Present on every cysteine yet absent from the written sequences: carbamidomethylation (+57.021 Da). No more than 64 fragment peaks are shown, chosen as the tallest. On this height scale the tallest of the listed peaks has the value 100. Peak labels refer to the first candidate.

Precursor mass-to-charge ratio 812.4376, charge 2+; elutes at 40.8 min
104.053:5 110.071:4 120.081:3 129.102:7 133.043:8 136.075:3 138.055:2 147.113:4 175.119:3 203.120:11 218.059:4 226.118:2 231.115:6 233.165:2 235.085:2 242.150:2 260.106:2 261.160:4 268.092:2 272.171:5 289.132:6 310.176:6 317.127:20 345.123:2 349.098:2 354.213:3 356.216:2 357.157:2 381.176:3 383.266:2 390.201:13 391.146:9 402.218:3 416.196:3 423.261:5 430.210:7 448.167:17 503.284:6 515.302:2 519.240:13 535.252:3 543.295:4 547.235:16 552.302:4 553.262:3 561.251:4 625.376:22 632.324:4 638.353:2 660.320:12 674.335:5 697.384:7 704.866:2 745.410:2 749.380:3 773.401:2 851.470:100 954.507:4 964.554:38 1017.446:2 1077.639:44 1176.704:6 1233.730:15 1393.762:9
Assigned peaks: 175.119 (y1), 272.171 (y2), 625.376 (y5), 851.470 (y7), 964.554 (y8), 1077.639 (y9), 1176.704 (y10), 1233.730 (y11), 1393.762 (y12), 697.384 (y12++), 231.115 (b2), 391.146 (b3), 448.167 (b4), 547.235 (b5), 660.320 (b6), 773.401 (b7), 203.120 (a2), 519.240 (a5), 632.324 (a6), 745.410 (a7), 218.059 (CG internal), 226.118 (PQ internal), 260.106 (VC internal), 317.127 (VCG internal), 354.213 (PQK internal), 383.266 (GVIL internal), 416.196 (VCGV internal), 430.210 (CGVI internal), 104.053 (imm(M)), 133.043 (imm(C(cam)))
ID: MVCGVILPEPQKPR (prob. 99%)
Mods: only the fixed ones
Molecular formula: C71H122N20O19S2
Theoretical neutral mass: 1622.8637 Da
Explained intensity: 76%
Backbone bonds with an ion: 9 of 13
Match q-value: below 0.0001
Protein: Uncharacterized protein LOC116292101 (LOC116292101, A0A6P8HFM3)
Order not shown by the fragments: M1-V2, P8-E9, P10-K12

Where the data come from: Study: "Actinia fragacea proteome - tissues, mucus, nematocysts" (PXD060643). Species: Actinia fragacea. Sample details: material: nematocysts; extract: SDT buffer protein extract, trypsin digest. The protease used was trypsin. Instrument: Q Exactive HF.